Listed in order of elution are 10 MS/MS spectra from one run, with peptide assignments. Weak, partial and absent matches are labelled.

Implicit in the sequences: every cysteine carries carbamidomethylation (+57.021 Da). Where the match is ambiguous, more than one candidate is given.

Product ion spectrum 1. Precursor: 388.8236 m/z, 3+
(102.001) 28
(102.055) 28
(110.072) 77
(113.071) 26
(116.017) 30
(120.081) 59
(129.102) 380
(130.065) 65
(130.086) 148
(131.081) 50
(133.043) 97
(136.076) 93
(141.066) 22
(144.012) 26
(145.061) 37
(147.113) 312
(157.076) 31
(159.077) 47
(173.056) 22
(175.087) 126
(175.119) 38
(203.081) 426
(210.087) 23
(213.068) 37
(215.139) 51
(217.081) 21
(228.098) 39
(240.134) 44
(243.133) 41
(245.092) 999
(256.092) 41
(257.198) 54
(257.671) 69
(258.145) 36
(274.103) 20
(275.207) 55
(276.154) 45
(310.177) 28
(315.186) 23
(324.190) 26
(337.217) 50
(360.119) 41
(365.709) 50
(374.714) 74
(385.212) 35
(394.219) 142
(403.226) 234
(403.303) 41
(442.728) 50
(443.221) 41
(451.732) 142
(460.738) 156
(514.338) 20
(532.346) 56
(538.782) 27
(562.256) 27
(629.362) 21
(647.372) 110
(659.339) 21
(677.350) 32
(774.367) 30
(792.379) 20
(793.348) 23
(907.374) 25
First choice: CPNCGT[Formyl]HYK
Chance of being right: 35%
What each peak is: 129.10 y1-H2O, 147.11 y1, 130.09 y1-NH3, 133.04 a1, 136.08 imm. Y, 110.07 imm. H, 310.18 y2, 907.37 y7

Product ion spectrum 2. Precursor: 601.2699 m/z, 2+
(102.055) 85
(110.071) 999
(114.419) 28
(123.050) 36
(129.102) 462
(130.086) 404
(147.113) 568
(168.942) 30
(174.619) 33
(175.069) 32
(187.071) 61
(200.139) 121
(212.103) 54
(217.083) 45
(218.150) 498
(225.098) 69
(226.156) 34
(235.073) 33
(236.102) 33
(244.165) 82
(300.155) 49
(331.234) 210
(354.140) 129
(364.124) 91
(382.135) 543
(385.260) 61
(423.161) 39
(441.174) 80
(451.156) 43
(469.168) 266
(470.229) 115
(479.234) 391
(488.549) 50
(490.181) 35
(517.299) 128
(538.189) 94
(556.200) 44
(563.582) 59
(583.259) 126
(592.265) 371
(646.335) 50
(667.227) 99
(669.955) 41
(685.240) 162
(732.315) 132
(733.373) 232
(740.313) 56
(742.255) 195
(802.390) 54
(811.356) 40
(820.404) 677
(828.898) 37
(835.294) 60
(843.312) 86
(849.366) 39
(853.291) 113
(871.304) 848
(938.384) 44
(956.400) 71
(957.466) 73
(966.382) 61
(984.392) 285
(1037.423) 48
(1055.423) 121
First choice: [Formyl]-SEHSSEGELAK
Chance of being right: 65%
Other possibilities: S[Formyl]EHSSEGELAK (prob. 20%)
The doubt is over which residue is modified.
What each peak is under the best match: 110.07 imm. H, 871.30 b8, 820.40 y8, 147.11 y1, 382.14 b3, 218.15 y2, 129.10 y1-H2O, 130.09 y1-NH3, 479.23 y9++, 592.27 precursor-H2O++, 984.39 b9, 469.17 b4, 733.37 y7, 331.23 y3, 742.26 b7, 685.24 b6, 354.14 a3, 517.30 y5, 1055.42 b10, 200.14 y2-H2O, 470.23 y9-H2O++, 853.29 b8-H2O, 667.23 b6-H2O, 538.19 b5-H2O, 364.12 b3-H2O, 843.31 a8, 102.06 imm. E, 441.17 a4, 957.47 y9, 956.40 a9, 225.10 int HS, 966.38 b9-H2O, 187.07 int EG, 802.39 y8-H2O, 646.34 y6, 300.16 int GEL, 1037.42 b10-H2O, 217.08 a2, 556.20 b5, 451.16 b4-H2O, 175.07 int SS

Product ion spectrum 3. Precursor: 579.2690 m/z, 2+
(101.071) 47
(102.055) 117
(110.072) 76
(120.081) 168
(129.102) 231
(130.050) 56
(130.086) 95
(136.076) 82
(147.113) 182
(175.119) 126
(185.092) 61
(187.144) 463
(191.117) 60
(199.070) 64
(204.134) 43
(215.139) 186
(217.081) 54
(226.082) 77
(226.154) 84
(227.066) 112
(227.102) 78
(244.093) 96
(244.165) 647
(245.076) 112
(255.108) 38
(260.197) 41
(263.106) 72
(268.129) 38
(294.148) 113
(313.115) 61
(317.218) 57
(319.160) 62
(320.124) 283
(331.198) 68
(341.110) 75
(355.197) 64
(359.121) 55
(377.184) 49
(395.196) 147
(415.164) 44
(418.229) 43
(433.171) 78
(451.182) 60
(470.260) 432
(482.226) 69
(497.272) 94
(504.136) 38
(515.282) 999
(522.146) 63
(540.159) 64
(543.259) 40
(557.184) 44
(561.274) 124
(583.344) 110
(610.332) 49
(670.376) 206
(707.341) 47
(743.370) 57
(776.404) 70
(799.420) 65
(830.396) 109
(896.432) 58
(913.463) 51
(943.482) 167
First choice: [Formyl]-SENESLPEPK
Chance of being right: 50%
Other possibilities: S[Formyl]ENESLPEPK (prob. 40%)
The doubt is over which residue is modified.
What each peak is under the best match: 244.17 y2, 470.26 y4, 129.10 y1-H2O, 670.38 y6, 147.11 y1, 102.06 imm. E, 245.08 b2, 227.07 b2-H2O, 583.34 y5, 130.09 y1-NH3, 226.15 y2-H2O, 341.11 b3-H2O, 799.42 y7, 355.20 y3-H2O, 896.43 y8-NH3, 359.12 b3, 217.08 a2, 913.46 y8, 557.18 b5-H2O

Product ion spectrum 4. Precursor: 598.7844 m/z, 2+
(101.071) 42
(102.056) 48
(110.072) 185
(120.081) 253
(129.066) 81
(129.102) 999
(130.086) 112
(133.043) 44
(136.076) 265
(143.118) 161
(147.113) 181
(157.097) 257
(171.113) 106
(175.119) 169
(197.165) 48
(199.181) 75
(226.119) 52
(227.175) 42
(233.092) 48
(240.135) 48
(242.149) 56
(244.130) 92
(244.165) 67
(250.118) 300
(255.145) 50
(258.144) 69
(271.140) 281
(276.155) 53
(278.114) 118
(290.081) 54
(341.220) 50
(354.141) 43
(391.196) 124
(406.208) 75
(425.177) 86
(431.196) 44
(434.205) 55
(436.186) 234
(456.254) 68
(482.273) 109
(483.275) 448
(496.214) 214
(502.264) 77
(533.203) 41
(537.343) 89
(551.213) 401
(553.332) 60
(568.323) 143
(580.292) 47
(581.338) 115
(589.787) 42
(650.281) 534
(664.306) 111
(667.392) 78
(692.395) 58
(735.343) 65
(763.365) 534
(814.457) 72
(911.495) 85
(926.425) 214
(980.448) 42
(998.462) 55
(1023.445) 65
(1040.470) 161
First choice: GVNYLVDCEK
Chance of being right: 99%
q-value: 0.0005
Cleavage: one end was not made by the enzyme
What each peak is: 129.10 a2, 650.28 y5, 763.37 y6, 551.21 y4, 250.12 int NY-CO, 271.14 b3, 136.08 imm. Y, 157.10 b2, 436.19 y3, 926.43 y7, 147.11 y1, 1040.47 y8, 391.20 int NYL, 278.11 int NY, 130.09 y1-NH3, 406.21 a4, 258.14 y2-H2O, 1023.45 y8-NH3, 434.21 b4, 290.08 int CE, 276.16 y2, 102.06 imm. E, 133.04 imm. C(cam), 533.20 y4-H2O

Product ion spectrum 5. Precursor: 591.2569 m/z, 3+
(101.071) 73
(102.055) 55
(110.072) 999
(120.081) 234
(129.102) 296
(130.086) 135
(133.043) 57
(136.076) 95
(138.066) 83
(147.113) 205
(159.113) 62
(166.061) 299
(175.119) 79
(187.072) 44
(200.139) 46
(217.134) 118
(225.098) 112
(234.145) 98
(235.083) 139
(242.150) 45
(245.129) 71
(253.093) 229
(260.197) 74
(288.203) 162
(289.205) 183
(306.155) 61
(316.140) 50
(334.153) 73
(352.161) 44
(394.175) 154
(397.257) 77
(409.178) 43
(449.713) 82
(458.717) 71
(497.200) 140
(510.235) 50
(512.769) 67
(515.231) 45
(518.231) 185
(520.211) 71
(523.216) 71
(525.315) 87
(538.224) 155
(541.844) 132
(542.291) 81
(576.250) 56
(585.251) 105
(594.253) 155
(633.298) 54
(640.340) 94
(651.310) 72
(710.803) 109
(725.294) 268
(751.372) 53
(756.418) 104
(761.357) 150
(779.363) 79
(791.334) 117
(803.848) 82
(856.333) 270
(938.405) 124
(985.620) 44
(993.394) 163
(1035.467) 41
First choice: [Formyl]-HSVGELQHMMAECSK
Chance of being right: 80%
Other possibilities: HS[Formyl]VGELQHMMAECSK (prob. 10%)
The doubt is over which residue is modified.
What each peak is under the best match: 110.07 imm. H, 166.06 b1, 129.10 y1-H2O, 856.33 y7, 725.29 y6, 253.09 b2, 147.11 y1, 993.39 y8, 538.22 b5, 594.25 y5, 394.18 y3, 761.36 b7-H2O, 497.20 y8++, 235.08 b2-H2O, 130.09 y1-NH3, 225.10 a2, 710.80 y12++, 585.25 precursor-H2O+++, 234.15 y2, 138.07 a1, 449.71 b8-H2O++, 803.85 y14++, 779.36 b7, 101.07 imm. Q, 334.15 b3-H2O, 651.31 b6, 458.72 b8++, 520.21 b5-H2O, 523.22 y4, 133.04 imm. C(cam), 102.06 imm. E, 633.30 b6-H2O, 751.37 a7, 242.15 int LQ, 515.23 b9-H2O++, 187.07 int GE, 352.16 b3, 409.18 b4

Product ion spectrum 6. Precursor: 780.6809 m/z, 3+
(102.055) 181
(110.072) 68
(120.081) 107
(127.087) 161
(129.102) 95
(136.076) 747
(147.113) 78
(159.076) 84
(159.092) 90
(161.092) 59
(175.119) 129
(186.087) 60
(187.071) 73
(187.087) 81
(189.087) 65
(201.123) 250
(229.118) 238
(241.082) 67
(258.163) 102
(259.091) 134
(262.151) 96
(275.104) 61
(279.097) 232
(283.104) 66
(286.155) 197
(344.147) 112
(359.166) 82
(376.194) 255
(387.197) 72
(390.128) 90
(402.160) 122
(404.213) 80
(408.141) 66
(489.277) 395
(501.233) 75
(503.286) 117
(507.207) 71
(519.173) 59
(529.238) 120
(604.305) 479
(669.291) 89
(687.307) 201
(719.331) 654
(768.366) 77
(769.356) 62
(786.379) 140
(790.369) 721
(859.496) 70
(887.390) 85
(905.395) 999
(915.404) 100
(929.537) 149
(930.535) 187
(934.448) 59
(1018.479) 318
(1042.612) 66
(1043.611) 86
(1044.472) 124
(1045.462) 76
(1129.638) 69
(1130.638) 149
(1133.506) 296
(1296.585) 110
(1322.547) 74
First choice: VWTS[Formyl]GQVEEYDLDADDINSR
Chance of being right: 75%
Other possibilities: VWT[Formyl]SGQVEEYDLDADDINSR (prob. 10%)
The doubt is over which residue is modified.
What each peak is under the best match: 905.40 y8, 136.08 imm. Y, 790.37 y7, 719.33 y6, 604.31 y5, 489.28 y4, 1018.48 y9, 1133.51 y10, 376.19 y3, 201.12 int VE-CO, 229.12 int VE, 279.10 int YD, 687.31 b6, 286.16 b2, 102.06 imm. E, 786.38 b7, 259.09 int EE, 175.12 y1, 1044.47 b9, 402.16 int TS[Formyl]GQ, 344.15 int DLD, 258.16 a2, 262.15 y2, 390.13 int EYD-H2O, 159.09 imm. W, 669.29 b6-H2O, 887.39 y8-H2O, 159.08 int DA-CO, 359.17 y3-NH3, 768.37 b7-H2O, 501.23 y9-NH3++, 1322.55 b11, 187.07 int DA, 387.20 b3, 507.21 int YDLD, 241.08 int EE-H2O, 408.14 int EYD, 769.36 b7-NH3, 186.09 int GQ

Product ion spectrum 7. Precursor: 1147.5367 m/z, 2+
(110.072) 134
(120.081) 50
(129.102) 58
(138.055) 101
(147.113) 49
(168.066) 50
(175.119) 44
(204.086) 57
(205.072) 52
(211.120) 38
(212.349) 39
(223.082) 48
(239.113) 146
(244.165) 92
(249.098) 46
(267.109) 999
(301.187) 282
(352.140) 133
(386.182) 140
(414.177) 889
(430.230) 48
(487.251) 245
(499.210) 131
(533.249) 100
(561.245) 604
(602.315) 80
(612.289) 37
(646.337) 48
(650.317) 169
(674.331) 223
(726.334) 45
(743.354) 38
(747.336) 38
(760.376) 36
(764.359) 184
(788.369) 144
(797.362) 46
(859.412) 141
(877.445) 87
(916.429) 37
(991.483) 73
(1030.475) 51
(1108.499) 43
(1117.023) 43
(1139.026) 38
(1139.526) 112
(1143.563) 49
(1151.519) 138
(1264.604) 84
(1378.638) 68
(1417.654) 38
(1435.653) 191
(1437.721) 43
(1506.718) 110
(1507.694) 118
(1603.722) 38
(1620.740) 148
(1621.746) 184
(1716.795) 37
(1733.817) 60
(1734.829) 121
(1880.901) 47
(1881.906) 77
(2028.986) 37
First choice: [Formyl]-THFFLNAGNLCNLNYGEGPK
Chance of being right: 90%
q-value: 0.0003
What each peak is: 267.11 b2, 414.18 b3, 561.25 b4, 301.19 y3, 487.25 y5, 674.33 b5, 1435.65 y13, 764.36 y7, 1621.75 y15 13C, 650.32 y6, 1620.74 y15, 239.11 a2, 788.37 b6, 859.41 b7, 386.18 a3, 1151.52 y10, 110.07 imm. H, 1734.83 y16 13C, 1506.72 y14, 533.25 a4, 244.17 y2, 877.45 y8, 1264.60 y11, 1881.91 y17 13C, 991.48 y9, 1378.64 y12, 1733.82 y16, 129.10 y1-H2O, 1030.48 b9, 120.08 imm. F, 147.11 y1, 1143.56 b10, 430.23 y4, 646.34 a5, 1880.90 y17, 249.10 b2-H2O, 1417.65 b12, 747.34 y7-NH3, 1139.03 precursor-NH3++, 1603.72 y15-NH3, 916.43 b8, 1716.80 y16-NH3, 760.38 a6

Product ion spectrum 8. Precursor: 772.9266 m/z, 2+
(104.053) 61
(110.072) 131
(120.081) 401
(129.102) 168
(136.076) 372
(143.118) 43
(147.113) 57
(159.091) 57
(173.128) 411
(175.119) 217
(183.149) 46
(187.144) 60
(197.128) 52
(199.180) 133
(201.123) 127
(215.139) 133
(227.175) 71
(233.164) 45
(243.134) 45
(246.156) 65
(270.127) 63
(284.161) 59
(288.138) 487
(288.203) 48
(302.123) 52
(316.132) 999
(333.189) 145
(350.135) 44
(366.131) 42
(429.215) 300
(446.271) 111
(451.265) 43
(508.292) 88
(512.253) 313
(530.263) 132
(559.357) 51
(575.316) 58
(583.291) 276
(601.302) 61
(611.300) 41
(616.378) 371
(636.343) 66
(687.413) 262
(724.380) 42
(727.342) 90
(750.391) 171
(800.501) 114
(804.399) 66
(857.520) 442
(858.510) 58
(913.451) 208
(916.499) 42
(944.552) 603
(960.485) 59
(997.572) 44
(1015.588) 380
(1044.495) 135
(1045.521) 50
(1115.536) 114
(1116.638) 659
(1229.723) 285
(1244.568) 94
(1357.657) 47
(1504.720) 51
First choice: [Formyl]-MGVITASGLAGLLSAR
Chance of being right: 85%
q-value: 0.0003
What each peak is: 316.13 b3, 1116.64 y12, 944.55 y10, 288.14 a3, 857.52 y9, 173.13 int LS-CO, 1015.59 y11, 616.38 y6, 512.25 b5-H2O, 429.22 b4, 1229.72 y13, 583.29 b6-H2O, 687.41 y7, 175.12 y1, 333.19 y3, 215.14 int IT, 199.18 int LL-CO, 530.26 b5, 201.12 int LS, 800.50 y8, 446.27 y4, 727.34 b8-H2O, 508.29 y11++, 227.18 int LL, 246.16 y2, 104.05 imm. M, 601.30 b6, 187.14 int IT-CO, 197.13 int IT-H2O, 559.36 y5, 997.57 y11-H2O

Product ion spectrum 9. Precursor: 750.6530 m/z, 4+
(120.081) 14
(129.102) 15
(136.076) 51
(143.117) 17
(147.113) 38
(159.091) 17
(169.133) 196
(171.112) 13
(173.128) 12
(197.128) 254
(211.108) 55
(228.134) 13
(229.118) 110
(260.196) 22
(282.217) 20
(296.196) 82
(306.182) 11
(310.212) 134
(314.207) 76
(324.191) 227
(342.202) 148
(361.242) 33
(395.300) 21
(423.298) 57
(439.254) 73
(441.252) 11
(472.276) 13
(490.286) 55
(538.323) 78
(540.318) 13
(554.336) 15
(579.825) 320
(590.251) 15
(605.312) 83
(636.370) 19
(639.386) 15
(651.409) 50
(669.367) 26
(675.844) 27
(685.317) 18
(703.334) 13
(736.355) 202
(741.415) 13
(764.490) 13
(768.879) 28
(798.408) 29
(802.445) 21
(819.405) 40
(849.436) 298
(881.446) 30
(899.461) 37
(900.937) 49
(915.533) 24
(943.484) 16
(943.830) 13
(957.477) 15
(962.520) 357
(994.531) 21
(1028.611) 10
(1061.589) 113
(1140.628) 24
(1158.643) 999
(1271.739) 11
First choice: VAPPFVVVYLIYTWGNQEFEQSKRK via the M+1 peak
Chance of being right: 90%
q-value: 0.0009
What each peak is: 136.08 imm. Y, 900.94 y14++, 819.41 y13++, 147.11 y1, 768.88 y12++, 675.84 y11++, 159.09 imm. W, 143.12 a2, 957.48 y15++, 129.10 y1-H2O, 120.08 imm. F, 171.11 b2

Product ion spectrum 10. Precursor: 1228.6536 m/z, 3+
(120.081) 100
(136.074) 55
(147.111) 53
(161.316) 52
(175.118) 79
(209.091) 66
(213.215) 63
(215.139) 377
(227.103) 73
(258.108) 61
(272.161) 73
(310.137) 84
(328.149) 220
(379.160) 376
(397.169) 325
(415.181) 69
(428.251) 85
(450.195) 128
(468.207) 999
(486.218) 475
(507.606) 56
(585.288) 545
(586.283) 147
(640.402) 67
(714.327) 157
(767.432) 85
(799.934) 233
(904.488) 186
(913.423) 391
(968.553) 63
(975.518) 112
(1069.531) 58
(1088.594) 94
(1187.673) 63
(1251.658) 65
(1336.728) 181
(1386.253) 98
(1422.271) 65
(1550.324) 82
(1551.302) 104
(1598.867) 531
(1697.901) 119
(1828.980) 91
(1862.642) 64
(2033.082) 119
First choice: [Formyl]-TPTSAVEQAVGISAIVVGFMVPAGWVLAHLESYKK
Chance of being right: 90%
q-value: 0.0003
What each peak is: 468.21 b5-H2O, 585.29 b6, 1598.87 y14, 486.22 b5, 913.42 b9, 397.17 b4-H2O, 799.93 y14++, 328.15 b3, 904.49 y7, 1336.73 y25++, 714.33 b7, 2033.08 y18, 975.52 y8, 120.08 imm. F, 1386.25 y26++, 1088.59 y9, 1828.98 y16, 767.43 y6, 310.14 b3-H2O, 1550.32 y29++, 272.16 int ISA, 227.10 b2, 415.18 b4, 209.09 b2-H2O, 1251.66 y23++, 1187.67 y10, 258.11 int EQ, 1069.53 b11, 136.07 imm. Y, 147.11 y1

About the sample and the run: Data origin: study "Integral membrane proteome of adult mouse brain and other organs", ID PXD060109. Source species: Mus musculus. Recorded for this sample: genotype: wild type; material: heart; extract: integral membrane fraction (carbonate-extracted); time: adult. Protein digestion was performed with trypsin.